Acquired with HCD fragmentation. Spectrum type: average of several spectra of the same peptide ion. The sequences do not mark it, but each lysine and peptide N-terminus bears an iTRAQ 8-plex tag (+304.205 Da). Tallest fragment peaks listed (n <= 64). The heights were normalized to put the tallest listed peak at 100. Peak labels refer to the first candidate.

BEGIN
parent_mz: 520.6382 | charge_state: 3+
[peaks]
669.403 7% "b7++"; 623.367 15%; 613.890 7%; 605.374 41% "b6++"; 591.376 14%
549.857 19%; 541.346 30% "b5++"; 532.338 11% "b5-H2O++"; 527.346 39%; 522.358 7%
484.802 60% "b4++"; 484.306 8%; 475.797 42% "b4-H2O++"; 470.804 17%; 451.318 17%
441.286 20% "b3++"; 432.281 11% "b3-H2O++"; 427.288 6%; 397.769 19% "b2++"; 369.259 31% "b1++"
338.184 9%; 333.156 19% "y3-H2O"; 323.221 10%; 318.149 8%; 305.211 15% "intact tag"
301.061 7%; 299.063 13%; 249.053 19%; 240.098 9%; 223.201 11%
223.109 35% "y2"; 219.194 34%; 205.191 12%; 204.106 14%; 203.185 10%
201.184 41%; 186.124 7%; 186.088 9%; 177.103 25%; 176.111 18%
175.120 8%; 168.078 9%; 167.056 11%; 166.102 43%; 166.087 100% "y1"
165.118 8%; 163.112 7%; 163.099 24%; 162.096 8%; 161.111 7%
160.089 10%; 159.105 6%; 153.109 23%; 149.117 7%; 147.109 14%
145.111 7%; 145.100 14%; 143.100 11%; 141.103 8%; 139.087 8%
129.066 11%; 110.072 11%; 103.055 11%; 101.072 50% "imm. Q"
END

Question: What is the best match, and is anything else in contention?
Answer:
1. KGSSLQQGF (prob. 99%)

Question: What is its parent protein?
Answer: Translation initiation factor IF-2 (infB, P0A705), residues 291 to 299.

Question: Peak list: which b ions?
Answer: b1, b2, b3, b4, b5, b6 and b7.